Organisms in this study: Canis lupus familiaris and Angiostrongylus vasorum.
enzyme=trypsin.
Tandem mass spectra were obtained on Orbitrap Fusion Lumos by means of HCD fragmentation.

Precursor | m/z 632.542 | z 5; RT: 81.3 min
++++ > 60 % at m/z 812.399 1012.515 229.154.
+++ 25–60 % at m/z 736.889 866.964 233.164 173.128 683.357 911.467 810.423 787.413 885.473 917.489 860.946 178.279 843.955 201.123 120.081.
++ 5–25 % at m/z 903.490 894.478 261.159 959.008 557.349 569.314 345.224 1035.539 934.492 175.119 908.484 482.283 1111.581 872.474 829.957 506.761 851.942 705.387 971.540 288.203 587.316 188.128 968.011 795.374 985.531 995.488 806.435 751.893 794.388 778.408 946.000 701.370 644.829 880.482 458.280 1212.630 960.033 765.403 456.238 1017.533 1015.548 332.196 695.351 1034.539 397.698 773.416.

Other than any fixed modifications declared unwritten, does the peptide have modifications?
Yes. What should be reported: a TMT 6/10/11-plex tag on K7.

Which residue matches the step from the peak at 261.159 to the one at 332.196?
For a gap of 71.037, the match is alanine (A), with residue mass 71.037.

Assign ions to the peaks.
y1 at 175.12, y2 at 288.20, y3 at 345.22, y4 at 482.28, y5 at 569.31, y6 at 683.36, y7 at 812.40, y8 at 911.47, y8^2 at 456.24, y9 at 1012.52, y9^2 at 506.76, y10 at 1111.58, y11 at 1212.63, b2 at 261.16, b3 at 332.20, b13^2 at 866.96, b14^2 at 917.49, y7-18 at 794.39, y7-17 at 795.37, y7-18^2 at 397.70, y9-17 at 995.49, b14-18^2 at 908.48, b16-18^2 at 1015.55, a2 at 233.16, int TV-28 at 173.13, int TV at 201.12, F immonium at 120.08

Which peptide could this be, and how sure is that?
* IFALDQK[+229.1629]MRPSTDTLTVTVENSHGLR - near certain, 99%